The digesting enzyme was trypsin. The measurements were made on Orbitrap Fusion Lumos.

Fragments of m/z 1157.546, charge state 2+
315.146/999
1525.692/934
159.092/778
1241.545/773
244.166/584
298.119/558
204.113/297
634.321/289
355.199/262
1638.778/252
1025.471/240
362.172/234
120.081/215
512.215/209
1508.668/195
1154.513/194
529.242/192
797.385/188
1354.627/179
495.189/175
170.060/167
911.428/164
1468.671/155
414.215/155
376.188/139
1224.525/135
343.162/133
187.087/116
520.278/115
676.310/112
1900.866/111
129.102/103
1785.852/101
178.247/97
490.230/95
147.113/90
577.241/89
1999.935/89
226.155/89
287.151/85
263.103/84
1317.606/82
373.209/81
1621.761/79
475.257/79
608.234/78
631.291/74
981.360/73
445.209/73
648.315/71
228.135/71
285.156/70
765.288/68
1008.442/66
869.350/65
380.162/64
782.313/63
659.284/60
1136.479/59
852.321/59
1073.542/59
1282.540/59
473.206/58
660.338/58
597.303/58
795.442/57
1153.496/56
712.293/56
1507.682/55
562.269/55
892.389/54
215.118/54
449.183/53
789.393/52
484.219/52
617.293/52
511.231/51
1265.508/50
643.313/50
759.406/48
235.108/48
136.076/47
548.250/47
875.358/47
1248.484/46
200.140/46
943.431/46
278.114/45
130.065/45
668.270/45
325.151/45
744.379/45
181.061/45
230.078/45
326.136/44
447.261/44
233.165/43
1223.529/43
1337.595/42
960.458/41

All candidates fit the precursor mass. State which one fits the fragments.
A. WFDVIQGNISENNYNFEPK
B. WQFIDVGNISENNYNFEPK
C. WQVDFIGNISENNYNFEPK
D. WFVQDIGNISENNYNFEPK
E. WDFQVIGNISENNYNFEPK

Answer C: WQVDFIGNISENNYNFEPK. For the b and y ions, the match counts are 18 for A, 18 for B, 24 for C, 18 for D and 20 for E.

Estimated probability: 0.99
Ion assignments:
* 120.081 = immonium F
* 129.102 = y1-H2O
* 136.076 = immonium Y
* 147.113 = y1
* 159.092 = immonium W
* 200.140 = int. QV-CO
* 226.155 = y2-H2O
* 228.135 = int. QV
* 235.108 = int. DF-CO
* 244.166 = y2
* 263.103 = int. DF
* 278.114 = int. NY
* 285.156 = int. IGN
* 287.151 = a2
* 298.119 = b2-NH3
* 315.146 = b2
* 343.162 = int. QVD
* 355.199 = y3-H2O
* 362.172 = int. VDF
* 373.209 = y3
* 376.188 = int. DFI
* 414.215 = b3
* 475.257 = int. VDFI
* 490.230 = int. QVDF
* 511.231 = b4-H2O
* 512.215 = b4-NH3
* 520.278 = y4
* 529.242 = b4
* 617.293 = y5-NH3
* 634.321 = y5
* 648.315 = a5
* 659.284 = b5-NH3
* 676.310 = b5
* 789.393 = b6
* 797.385 = y6
* 911.428 = y7
* 943.431 = b8-NH3
* 960.458 = b8
* 1008.442 = y8-NH3
* 1025.471 = y8
* 1073.542 = b9
* 1154.513 = y9
* 1223.529 = y10-H2O
* 1224.525 = y10-NH3
* 1241.545 = y10
* 1337.595 = y11-NH3
* 1354.627 = y11
* 1468.671 = y12
* 1507.682 = y13-H2O
* 1508.668 = y13-NH3
* 1525.692 = y13
* 1621.761 = y14-NH3
* 1638.778 = y14
* 1785.852 = y15
* 1900.866 = y16
* 1999.935 = y17